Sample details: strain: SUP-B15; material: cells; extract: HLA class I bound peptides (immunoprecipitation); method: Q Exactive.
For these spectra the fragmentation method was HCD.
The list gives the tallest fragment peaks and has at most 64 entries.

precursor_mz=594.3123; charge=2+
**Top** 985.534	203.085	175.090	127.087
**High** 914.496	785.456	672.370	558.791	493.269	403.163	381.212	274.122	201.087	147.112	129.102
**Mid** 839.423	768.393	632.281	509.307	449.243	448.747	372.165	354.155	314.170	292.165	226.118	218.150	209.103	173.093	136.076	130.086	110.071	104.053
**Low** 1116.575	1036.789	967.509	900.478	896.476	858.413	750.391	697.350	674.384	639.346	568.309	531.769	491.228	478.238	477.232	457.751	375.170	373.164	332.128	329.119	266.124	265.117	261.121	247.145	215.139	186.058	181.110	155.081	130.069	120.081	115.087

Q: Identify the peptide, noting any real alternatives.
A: AMAEIYKYAK, 0.99

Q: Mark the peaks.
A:
104.05,imm. M
129.10,y1-H2O
130.09,y1-NH3
136.08,imm. Y
147.11,y1
173.09,internal-AE-CO
175.09,a2
201.09,internal-AE
203.09,b2
218.15,y2
274.12,b3
292.17,internal-YK
314.17,internal-AEI
332.13,internal-MAE
375.17,a4
381.21,y3
403.16,b4
448.75,y7-H2O^2
449.24,y7-NH3^2
457.75,y7^2
477.23,internal-AEIY
493.27,y8^2
509.31,y4
558.79,y9^2
568.31,internal-IYKY
672.37,y5
785.46,y6
914.50,y7
985.53,y8
1116.58,y9

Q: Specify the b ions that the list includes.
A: b2, b3 and b4.

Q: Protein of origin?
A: Plexin-D1 (PLXND1, Q9Y4D7), residues 1873 to 1882.